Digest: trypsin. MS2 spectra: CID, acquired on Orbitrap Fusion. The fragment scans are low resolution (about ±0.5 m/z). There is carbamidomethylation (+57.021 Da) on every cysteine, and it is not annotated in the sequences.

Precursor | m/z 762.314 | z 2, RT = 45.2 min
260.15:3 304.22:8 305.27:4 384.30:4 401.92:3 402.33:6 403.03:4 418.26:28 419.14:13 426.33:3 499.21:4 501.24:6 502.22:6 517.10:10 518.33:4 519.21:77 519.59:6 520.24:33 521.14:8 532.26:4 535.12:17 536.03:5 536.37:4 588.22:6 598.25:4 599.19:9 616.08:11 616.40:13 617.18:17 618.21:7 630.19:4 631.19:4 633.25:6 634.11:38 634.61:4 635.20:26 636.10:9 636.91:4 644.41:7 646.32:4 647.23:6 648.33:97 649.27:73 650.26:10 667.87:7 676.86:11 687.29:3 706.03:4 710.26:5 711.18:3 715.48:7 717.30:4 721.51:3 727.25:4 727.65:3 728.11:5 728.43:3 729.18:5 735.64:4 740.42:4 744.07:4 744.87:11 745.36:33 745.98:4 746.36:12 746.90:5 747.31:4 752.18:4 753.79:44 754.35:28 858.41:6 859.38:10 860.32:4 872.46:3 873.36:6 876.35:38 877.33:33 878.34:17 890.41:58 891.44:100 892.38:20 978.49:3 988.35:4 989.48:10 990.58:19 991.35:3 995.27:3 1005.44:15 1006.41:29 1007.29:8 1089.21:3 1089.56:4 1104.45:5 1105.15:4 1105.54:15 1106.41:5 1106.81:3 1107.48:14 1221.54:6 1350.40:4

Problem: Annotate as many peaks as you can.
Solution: 304.22 -> y2 +ER; 418.26 -> y3 +N; 519.21 -> y4 +T; 648.33 -> y5 +E; 890.41 -> y7 +EI; 989.48 -> y8 +V; 1104.45 -> y9 +D; 260.15 -> b3 +DGS; 535.12 -> b5 +CD; 634.11 -> b6 +V; 876.35 -> b8 +EI; 1005.44 -> b9 +E; 501.24 -> y4-H2O; 872.46 -> y7-H2O; 873.36 -> y7-NH3; 517.10 -> b5-H2O; 858.41 -> b8-H2O; 753.79 -> precursor-H2O++; 536.03 -> b5 isotope

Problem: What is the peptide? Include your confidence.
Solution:
1. DGSCDVEIETNER [99%]